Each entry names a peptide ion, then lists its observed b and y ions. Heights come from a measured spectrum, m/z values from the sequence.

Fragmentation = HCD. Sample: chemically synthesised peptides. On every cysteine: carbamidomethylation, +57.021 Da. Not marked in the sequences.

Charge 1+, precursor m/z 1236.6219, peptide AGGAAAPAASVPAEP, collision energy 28
```text
245.113 2 "y2+"
257.124 2 "b4+"
328.162 18 "b5+"
399.199 70 "b6+"
413.203 53 "y4+"
496.251 65 "b7+"
512.271 9 "y5+"
567.289 100 "b8+"
638.326 73 "b9+"
725.358 33 "b10+"
824.426 71 "b11+"
838.430 33 "y9+"
909.468 3 "y10+"
921.479 2 "b12+"
992.516 3 "b13+"
1121.559 20 "b14+"
```

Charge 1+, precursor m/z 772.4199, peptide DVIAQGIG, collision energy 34
```text
189.123 8 "y2+"
215.103 85 "b2+"
246.145 5 "y3+"
328.187 100 "b3+"
374.203 13 "y4+"
399.224 42 "b4+"
445.241 6 "y5+"
527.282 4 "b5+"
584.304 43 "b6+"
697.388 1 "b7+"
```

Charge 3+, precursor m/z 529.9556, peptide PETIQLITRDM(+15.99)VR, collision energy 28
```text
175.119 3 "y1+"
227.103 21 "b2+"
328.150 7 "b3+"
421.223 3 "y3+"
441.234 1 "b4+"
453.745 3 "y7++"
510.287 4 "y8++"
574.316 16 "y9++"
584.322 3 "b10++"
630.858 14 "y10++"
681.382 100 "y11++"
682.377 18 "b6+"
745.903 58 "y12++"
```

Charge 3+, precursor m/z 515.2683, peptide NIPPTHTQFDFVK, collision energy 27
```text
147.113 5 "y1+"
228.134 6 "b2+"
246.181 1 "y2+"
393.250 2 "y3+"
561.783 2 "y9++"
610.309 12 "y10++"
658.835 100 "y11++"
884.451 1 "y7+"
```

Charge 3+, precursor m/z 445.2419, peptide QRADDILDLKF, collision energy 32
```text
166.086 4 "y1+"
285.167 1 "b2+"
293.633 4 "b5++"
294.181 21 "y2+"
407.265 8 "y3+"
471.231 5 "b4+"
522.292 14 "y4+"
586.258 100 "b5+"
635.376 8 "y5+"
699.342 25 "b6+"
927.453 2 "b8+"
```

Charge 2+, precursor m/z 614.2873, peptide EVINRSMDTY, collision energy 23
```text
182.081 100 "y1+"
229.118 50 "b2+"
342.202 8 "b3+"
398.156 15 "y3+"
473.227 7 "b8++"
500.232 23 "y8++"
523.750 45 "b9++"
549.766 3 "y9++"
612.346 12 "b5+"
616.228 5 "y5+"
699.378 8 "b6+"
772.329 13 "y6+"
830.419 30 "b7+"
886.372 55 "y7+"
945.446 55 "b8+"
999.456 80 "y8+"
1046.494 43 "b9+"
```